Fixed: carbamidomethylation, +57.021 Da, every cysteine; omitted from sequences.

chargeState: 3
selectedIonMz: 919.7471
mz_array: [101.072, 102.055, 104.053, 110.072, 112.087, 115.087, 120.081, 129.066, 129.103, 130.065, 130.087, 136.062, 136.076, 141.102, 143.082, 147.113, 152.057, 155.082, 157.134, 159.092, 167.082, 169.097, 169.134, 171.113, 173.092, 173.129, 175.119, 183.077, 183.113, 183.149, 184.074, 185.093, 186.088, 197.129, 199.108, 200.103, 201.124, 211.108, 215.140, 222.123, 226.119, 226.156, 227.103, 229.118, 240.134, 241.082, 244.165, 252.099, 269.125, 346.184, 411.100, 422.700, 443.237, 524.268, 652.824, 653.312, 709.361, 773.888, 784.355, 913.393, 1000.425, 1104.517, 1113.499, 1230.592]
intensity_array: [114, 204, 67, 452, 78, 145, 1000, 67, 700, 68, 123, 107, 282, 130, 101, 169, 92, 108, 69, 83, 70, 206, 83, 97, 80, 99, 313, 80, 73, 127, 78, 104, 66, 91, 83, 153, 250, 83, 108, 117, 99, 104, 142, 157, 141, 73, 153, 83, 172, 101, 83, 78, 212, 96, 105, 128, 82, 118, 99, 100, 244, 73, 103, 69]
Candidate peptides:
1. AQS[+79.9663]LAGHRPSSTELEISEMEAMFR [50%]
2. AQSLAGHRPS[+79.9663]STELEISEMEAMFR [15%]
3. AQSLAGHRPSS[+79.9663]TELEISEMEAMFR [15%]
4. AQSLAGHRPSST[+79.9663]ELEISEMEAMFR [10%]
Protein's organism: Neurospora crassa
Identified fragments, taking the likeliest candidate:
101.072  imm(Q)
102.055  imm(E)
104.053  imm(M)
110.072  imm(H)
112.087  imm(R-NH3)
120.081  imm(F)
175.119  y1
183.077  b2-NH3
200.103  b2
269.125  b3-H3PO4
524.268  y4
652.824  b13-H3PO4^2
653.312  y5
709.361  b14-H3PO4^2
773.888  b15-H3PO4^2
784.355  y6
913.393  y7
1000.425  y8
1113.499  y9
1230.592  y22-H3PO4^2

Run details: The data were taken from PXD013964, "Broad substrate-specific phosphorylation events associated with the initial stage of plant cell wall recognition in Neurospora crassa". The sample comes from Neurospora crassa. Digest: trypsin. Instrument of acquisition: Q Exactive.